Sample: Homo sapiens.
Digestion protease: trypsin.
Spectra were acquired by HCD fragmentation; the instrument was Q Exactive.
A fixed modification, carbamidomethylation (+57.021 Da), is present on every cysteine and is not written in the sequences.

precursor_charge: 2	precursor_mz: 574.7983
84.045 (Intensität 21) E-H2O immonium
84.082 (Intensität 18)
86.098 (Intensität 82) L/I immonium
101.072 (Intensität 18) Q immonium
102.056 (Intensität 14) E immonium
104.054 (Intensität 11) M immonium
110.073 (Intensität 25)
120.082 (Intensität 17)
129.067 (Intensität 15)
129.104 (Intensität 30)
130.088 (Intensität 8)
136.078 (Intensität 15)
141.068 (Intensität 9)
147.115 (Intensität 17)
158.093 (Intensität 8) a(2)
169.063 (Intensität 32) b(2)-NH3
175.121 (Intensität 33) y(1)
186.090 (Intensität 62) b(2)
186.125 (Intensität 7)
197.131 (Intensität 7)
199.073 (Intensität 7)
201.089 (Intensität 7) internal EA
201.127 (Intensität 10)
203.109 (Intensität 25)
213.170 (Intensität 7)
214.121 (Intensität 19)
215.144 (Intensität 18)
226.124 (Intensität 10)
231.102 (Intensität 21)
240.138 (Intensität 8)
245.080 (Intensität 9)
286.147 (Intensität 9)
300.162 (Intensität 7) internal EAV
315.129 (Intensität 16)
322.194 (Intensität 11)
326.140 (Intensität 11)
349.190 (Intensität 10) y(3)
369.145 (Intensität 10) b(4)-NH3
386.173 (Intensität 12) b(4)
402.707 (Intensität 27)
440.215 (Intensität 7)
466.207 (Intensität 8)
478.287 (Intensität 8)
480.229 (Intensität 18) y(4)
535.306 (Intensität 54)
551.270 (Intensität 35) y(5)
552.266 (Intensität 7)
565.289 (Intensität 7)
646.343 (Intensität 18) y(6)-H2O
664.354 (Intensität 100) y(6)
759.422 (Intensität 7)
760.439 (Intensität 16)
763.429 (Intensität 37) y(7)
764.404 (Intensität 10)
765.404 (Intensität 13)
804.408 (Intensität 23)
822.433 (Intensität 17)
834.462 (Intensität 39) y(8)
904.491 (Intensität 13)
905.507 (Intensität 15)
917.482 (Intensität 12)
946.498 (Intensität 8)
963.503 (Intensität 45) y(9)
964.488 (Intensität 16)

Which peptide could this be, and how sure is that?
1. GQEAVLAMSSR, probability 0.99

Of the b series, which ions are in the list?
b2 and b4.

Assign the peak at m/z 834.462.
m/z: 834.462 | Ion: y(8) | Description: the last 8 residues (AVLAMSSR), charge 1+